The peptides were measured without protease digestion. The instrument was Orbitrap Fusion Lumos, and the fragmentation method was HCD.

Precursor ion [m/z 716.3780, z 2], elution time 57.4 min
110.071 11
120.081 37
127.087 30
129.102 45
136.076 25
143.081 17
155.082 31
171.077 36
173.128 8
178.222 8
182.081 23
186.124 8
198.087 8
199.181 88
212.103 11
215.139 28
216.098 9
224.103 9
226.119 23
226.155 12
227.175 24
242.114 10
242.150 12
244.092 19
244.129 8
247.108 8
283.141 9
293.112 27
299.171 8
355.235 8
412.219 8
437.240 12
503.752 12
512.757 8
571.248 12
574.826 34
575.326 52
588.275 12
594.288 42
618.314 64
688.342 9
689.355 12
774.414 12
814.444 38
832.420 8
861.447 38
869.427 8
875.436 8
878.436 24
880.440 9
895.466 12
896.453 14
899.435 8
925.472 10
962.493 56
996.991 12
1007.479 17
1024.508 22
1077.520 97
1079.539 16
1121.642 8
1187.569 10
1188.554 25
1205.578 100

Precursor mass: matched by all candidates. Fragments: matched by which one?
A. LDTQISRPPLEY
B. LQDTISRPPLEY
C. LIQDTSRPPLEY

The answer is LIQDTSRPPLEY, option C.

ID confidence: very strong
Fragment matches: 136.08 is immonium Y, 182.08 is y1, 199.18 is a2, 216.10 is QD-28 internal, 227.18 is b2, 242.15 is IQ internal, 244.09 is QD internal, 293.11 is y2-18, 355.24 is b3, 437.24 is PPLE internal, 594.29 is y10-18(2+), 618.31 is y5, 774.41 is y6, 814.44 is b7, 861.45 is y7, 962.49 is y8, 1077.52 is y9, 1187.57 is y10-18, 1188.55 is y10-17, 1205.58 is y10